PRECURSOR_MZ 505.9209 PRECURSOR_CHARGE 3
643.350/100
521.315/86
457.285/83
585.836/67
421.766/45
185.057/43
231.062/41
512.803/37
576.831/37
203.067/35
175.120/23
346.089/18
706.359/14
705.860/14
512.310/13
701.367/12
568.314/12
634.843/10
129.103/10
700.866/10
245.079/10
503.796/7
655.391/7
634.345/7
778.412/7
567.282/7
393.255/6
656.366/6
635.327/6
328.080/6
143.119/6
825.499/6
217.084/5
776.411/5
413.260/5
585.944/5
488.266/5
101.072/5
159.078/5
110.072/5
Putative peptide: DDDEQAGIEIVRR [confident]
PTMs: none; Molecular formula: C61H102N20O25; Cleavages seen: 8 of 12; Protein match: Chaperonin GroEL (groL, A0A4V0YRB5); Position in protein: 433-445; Order not shown by the fragments: I8-R12
Labelled peaks: 643.350 (y11^2+); 521.315 (y9^2+); 457.285 (y8^2+); 585.836 (y10^2+); 421.766 (y7^2+); 231.062 (b2); 512.803 (y9-NH3^2+); 576.831 (y10-H2O^2+); 203.067 (a2); 175.120 (y1); 346.089 (b3); 512.310 (y9-H2O^2+); 701.367 (y12^2+ 13C); 634.843 (y11-NH3^2+); 700.866 (y12^2+); 245.079 (int. DE); 655.391 (y5-NH3); 634.345 (y11-H2O^2+); 393.255 (y6^2+); 328.080 (b3-H2O); 825.499 (y7-NH3); 217.084 (int. DE-CO); 413.260 (y3-NH3); 101.072 (immonium Q)

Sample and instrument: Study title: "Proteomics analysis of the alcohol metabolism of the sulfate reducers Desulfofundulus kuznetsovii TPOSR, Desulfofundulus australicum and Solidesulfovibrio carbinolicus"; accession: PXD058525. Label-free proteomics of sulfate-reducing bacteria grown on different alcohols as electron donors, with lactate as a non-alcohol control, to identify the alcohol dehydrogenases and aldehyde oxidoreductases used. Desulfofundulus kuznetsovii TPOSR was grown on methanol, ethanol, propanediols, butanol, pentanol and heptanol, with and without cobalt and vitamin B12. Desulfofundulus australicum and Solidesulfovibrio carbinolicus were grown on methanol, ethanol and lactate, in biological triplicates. Conditions of this sample: material: cells; genotype: wild type; treatment: electron donor: ethanol; dose: 20 mM; medium: sulfate basal medium with cobalt and vitamin B12; time: mid-exponential phase. Enzymatic digestion was performed using trypsin. The spectra come from Orbitrap Exploris 480, and fragmentation was by HCD.